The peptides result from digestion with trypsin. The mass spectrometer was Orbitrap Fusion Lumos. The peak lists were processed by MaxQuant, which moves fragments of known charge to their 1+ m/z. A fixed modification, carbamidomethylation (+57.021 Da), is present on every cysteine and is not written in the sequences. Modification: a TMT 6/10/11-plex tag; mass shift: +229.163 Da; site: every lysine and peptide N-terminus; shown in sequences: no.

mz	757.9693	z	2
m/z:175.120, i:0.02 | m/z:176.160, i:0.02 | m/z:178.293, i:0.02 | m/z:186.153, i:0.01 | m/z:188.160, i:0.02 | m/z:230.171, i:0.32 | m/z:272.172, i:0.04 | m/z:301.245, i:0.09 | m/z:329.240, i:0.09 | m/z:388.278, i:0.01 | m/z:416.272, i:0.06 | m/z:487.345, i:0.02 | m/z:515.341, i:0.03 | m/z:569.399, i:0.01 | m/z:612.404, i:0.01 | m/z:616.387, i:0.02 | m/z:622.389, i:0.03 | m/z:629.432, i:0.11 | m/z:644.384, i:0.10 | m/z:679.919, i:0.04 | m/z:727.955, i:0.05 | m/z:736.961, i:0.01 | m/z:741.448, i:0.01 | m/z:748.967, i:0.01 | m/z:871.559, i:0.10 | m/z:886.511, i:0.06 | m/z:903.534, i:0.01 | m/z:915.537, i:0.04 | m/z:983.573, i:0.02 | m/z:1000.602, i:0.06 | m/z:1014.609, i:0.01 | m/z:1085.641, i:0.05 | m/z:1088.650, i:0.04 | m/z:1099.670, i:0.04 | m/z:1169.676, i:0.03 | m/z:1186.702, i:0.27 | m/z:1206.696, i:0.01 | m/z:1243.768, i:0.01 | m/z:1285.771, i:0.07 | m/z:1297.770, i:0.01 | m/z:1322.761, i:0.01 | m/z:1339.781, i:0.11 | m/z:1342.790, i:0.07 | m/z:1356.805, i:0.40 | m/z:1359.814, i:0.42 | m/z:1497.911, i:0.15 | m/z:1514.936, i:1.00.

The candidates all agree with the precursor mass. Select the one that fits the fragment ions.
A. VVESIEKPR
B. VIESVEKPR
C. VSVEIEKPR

Choose C, VSVEIEKPR. How many b and y ions match? 10 for A, 8 for B and 14 for C.

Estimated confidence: 0.99
Fragment matches: 175.120 y1+, 230.171 whole tag, 272.172 y2+, 301.245 a1+, 329.240 b1+, 388.278 a2+, 416.272 b2+, 487.345 a3+, 515.341 b3+, 612.404 y3-NH3+, 616.387 a4+, 622.389 b7++, 629.432 y3+, 644.384 b4+, 741.448 y4-NH3+, 748.967 parent-H2O++, 871.559 y5+, 886.511 b6+, 983.573 y6-NH3+, 1000.602 y6+, 1099.670 y7+, 1169.676 y8-NH3+, 1186.702 y8+, 1243.768 b7+, 1514.936 parent+